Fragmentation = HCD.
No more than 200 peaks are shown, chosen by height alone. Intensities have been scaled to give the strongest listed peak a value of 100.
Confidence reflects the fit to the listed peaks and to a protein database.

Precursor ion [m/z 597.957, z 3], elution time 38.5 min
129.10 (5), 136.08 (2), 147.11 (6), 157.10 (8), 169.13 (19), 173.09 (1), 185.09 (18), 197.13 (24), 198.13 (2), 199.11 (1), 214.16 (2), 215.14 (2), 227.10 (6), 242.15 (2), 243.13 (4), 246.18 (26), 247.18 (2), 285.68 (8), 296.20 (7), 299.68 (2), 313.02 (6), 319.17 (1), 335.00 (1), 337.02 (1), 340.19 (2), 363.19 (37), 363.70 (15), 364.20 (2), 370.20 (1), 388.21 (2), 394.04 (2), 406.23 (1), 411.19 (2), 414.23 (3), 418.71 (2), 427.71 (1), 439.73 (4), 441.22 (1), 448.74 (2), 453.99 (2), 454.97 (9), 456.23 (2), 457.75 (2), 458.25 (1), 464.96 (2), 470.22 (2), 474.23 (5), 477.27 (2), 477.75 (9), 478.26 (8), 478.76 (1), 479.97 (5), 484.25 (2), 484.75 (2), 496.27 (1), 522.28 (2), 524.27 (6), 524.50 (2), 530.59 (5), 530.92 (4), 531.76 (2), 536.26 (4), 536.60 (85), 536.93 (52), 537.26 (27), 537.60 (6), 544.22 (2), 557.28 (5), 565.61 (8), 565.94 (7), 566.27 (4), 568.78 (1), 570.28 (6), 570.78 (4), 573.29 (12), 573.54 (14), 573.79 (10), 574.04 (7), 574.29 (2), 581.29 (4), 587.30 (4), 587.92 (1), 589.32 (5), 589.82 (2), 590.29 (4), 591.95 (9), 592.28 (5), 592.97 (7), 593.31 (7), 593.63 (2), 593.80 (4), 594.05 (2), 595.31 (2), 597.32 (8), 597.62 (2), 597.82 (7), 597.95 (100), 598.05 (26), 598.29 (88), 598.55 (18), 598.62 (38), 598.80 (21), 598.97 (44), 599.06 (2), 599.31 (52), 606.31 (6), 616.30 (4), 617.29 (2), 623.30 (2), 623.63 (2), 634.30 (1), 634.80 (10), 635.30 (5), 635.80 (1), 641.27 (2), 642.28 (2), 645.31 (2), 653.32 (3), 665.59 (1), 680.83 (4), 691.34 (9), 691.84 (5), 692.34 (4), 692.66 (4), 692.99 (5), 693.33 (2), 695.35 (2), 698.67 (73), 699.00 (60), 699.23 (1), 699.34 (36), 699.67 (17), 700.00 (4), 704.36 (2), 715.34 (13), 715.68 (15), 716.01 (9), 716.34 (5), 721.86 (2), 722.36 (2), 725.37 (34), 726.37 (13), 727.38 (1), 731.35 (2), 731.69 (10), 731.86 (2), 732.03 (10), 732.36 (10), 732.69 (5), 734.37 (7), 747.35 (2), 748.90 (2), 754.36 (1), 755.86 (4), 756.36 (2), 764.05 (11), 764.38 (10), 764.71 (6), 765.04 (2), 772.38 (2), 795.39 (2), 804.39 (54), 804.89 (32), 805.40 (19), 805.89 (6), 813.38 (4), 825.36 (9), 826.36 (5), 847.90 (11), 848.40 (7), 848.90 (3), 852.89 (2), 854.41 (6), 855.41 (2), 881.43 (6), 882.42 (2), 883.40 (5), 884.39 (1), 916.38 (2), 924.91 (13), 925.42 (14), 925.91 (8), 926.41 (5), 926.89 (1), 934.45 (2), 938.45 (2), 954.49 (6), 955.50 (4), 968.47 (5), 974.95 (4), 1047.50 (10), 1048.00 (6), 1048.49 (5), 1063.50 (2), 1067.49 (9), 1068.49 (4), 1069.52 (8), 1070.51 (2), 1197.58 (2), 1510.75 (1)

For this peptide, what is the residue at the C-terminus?
Residue: arginine (R).

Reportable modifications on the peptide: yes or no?
Yes. To report: deamidation on Q10.

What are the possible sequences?
- PSPEIEGDLQ(deam)PATHGSR (prob. 99%)

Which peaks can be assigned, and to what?
157.10 a2+, 185.09 b2+, 319.17 y3+, 340.19 internal-PEI, 363.19 y7++, 411.19 b4+, 418.71 y8-H2O++, 427.71 y8++, 456.23 y4+, 484.25 y9++, 484.75 y9++ isotope, 524.27 b5+, 536.60 y15+++, 536.93 y15+++ isotope, 537.26 y15+++ 2nd isotope, 537.60 y15+++ 3rd isotope, 557.28 y5+, 565.61 y16+++, 565.94 y16+++ isotope, 570.28 y11++, 570.78 y11++ isotope, 591.95 precursor-H2O+++, 597.95 precursor+++, 598.29 precursor+++ isotope, 598.62 precursor+++ 2nd isotope, 634.80 y12++, 635.30 y12++ isotope, 635.80 y12++ 2nd isotope, 653.32 b6+, 691.34 y13++, 691.84 y13++ isotope, 692.34 y13++ 2nd isotope, 725.37 y7+, 726.37 y7+ isotope, 727.38 y7+ 2nd isotope, 747.35 y14-NH3++, 755.86 y14++, 756.36 y14++ isotope, 795.39 y15-H2O++, 804.39 y15++, 804.89 y15++ isotope, 805.40 y15++ 2nd isotope, 825.36 b8+, 826.36 b8+ isotope, 847.90 y16++, 854.41 y8+, 855.41 y8+ isotope, 938.45 b9+, 1067.49 b10+, 1068.49 b10+ isotope